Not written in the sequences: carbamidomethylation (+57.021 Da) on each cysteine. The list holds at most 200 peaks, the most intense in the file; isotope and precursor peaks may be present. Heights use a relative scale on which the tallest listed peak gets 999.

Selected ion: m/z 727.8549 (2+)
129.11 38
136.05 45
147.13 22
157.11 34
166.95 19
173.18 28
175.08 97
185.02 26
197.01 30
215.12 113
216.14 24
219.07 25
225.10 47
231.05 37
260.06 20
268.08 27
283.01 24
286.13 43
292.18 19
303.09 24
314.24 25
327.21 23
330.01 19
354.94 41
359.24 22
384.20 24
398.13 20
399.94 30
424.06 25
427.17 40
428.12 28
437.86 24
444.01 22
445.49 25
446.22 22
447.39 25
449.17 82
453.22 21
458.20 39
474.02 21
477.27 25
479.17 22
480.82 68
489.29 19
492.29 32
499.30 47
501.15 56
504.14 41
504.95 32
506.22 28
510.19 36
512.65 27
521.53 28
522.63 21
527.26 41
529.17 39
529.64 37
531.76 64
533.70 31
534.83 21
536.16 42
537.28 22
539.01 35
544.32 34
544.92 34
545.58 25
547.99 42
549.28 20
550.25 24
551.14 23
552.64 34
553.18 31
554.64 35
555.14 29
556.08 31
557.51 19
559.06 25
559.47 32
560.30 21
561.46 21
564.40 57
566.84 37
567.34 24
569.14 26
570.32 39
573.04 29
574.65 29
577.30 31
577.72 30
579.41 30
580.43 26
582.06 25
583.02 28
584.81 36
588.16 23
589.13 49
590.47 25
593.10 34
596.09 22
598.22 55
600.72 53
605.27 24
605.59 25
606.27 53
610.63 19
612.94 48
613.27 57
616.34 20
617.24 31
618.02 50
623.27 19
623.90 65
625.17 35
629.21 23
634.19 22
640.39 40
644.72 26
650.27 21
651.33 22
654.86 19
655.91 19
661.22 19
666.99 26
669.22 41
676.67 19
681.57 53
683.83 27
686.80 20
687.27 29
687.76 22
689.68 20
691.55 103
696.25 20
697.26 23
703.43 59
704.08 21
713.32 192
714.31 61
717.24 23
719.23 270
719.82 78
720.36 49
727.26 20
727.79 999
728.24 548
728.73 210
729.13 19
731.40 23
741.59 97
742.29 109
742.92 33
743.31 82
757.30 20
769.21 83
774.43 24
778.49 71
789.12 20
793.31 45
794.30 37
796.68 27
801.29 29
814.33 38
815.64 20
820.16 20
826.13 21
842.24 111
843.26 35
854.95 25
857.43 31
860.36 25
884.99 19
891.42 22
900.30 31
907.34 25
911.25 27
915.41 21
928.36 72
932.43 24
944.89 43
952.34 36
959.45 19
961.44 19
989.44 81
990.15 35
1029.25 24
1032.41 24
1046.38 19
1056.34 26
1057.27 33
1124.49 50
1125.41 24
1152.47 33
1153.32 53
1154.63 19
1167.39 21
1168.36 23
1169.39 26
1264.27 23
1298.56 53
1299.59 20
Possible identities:
  RIQEADEFYQR (almost certain)
Calculated monoisotopic mass: 1453.6950 Da
Matched intensity: 20%
Bond coverage: 9 of 10
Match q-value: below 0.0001
Protein match: Uncharacterized protein (Tery_1943, Q113X7)
Order not fixed by the main ion series: I2-Q3
Annotated peaks: 719.23 parent-H2O++, 713.32 b6+, 842.24 b7+, 742.29 y5+, 175.08 y1+, 449.17 y3-NH3+, 989.44 b8+, 928.36 y7+, 714.31 b6+ isotope, 613.27 y4+, 598.22 b5+, 1298.56 y10+, 499.30 a4+, 136.05 imm. Y, 286.13 y2-NH3+, 527.26 b4+, 129.11 a1+, 510.19 b4-NH3+, 843.26 b7+ isotope, 157.11 y1-H2O+, 1152.47 b9+, 857.43 y6+, 303.09 y2+, 1167.39 y9-H2O+, 696.25 b6-NH3+, 398.13 b3+, 1299.59 y10+ isotope, 961.44 a8+

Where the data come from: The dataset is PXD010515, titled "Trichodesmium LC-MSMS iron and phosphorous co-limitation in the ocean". Organism(s): Trichodesmium erythraeum IMS101. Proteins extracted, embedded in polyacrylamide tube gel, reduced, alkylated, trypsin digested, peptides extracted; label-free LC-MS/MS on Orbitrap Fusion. Recorded for this sample: strain: IMS101. Proteolysis was carried out with trypsin. Spectra were acquired on Orbitrap Fusion. MS2 resolution: low (0.5 m/z tolerance).